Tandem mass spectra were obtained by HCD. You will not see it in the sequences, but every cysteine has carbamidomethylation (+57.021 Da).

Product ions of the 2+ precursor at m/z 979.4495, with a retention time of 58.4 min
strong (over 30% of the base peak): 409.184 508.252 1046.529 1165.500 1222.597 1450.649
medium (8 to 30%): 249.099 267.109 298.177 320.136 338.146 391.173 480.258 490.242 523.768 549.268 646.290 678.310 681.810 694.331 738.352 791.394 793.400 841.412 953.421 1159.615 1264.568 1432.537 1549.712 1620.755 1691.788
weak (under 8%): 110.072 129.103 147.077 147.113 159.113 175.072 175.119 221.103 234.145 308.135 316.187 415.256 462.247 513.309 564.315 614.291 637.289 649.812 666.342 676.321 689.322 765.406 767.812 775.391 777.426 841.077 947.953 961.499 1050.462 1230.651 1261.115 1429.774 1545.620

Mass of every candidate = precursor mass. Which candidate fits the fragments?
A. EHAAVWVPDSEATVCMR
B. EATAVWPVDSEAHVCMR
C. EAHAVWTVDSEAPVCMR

A, which is EHAAVWVPDSEATVCMR. Matched b and y fragment ions: 14 for A, 1 for B and 9 for C.

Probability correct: 0.99
Fragment assignments: {"imm. H": 110.072, "y1": 175.119, "b2-H2O": 249.099, "b2": 267.109, "b3-H2O": 320.136, "b3": 338.146, "b4-H2O": 391.173, "b4": 409.184, "a5": 480.258, "b5-H2O": 490.242, "b5": 508.252, "a6": 666.342, "b6-H2O": 676.321, "b6": 694.331, "a7": 765.406, "b7-H2O": 775.391, "b7": 793.400, "y8": 953.421, "y10": 1165.500, "y11": 1264.568, "y12": 1450.649, "y13": 1549.712, "y14": 1620.755, "y15": 1691.788}